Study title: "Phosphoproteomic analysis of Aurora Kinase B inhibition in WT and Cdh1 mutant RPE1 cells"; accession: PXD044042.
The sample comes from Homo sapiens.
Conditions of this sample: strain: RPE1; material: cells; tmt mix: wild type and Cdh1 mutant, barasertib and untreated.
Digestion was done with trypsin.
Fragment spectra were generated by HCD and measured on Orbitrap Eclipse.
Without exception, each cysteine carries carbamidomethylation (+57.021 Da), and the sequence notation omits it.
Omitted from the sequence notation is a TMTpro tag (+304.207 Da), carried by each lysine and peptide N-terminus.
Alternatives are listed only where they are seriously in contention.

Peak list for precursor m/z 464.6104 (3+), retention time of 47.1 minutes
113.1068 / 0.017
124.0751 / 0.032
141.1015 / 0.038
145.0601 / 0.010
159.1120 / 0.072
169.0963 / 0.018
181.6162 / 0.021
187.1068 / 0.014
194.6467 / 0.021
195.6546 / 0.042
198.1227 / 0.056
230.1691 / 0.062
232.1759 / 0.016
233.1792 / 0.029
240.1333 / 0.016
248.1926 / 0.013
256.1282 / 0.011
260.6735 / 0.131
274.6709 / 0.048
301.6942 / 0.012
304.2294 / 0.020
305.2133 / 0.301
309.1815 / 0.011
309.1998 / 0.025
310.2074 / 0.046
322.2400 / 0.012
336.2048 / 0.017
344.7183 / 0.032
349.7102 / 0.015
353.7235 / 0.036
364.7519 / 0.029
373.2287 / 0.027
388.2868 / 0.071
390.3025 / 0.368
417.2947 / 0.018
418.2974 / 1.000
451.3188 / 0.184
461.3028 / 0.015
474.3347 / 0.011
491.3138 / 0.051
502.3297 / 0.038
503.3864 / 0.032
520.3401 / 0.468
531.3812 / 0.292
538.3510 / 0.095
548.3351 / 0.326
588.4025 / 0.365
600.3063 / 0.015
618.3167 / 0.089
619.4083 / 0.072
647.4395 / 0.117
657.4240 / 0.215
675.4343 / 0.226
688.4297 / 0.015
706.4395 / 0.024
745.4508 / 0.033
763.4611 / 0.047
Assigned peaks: b(1) at 418.2974, y(2)-H3PO4 at 520.3401, a(1) at 390.3025, b(3) at 588.4025, tag ion at 305.2133, b(2) at 531.3812, b(4) at 675.4343, b(4)-H2O at 657.4240, y(1) at 451.3188, y(2)-H3PO4++ at 260.6735, a(4) at 647.4395, y(2) at 618.3167, int. SV-CO at 159.1120, y(3)-H3PO4 at 619.4083, y(5)-H3PO4 at 763.4611, y(3)-H3PO4++ at 310.2074, y(4)-H3PO4++ at 353.7235, a(2) at 503.3864, y(4)-H3PO4 at 706.4395, int. SV-H2O at 169.0963, y(2)-H2O at 600.3063, int. SV at 187.1068, int. GS at 145.0601
Top candidate: IIGSVS[Phospho]K (0.99)
Monoisotopic mass: 1390.8082 Da
Error: +0.8 ppm
Share of listed intensity explained: 76%
Backbone bonds with an ion: 6 of 6
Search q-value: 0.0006
Protein's organism: Homo sapiens
Order not shown by the fragments: none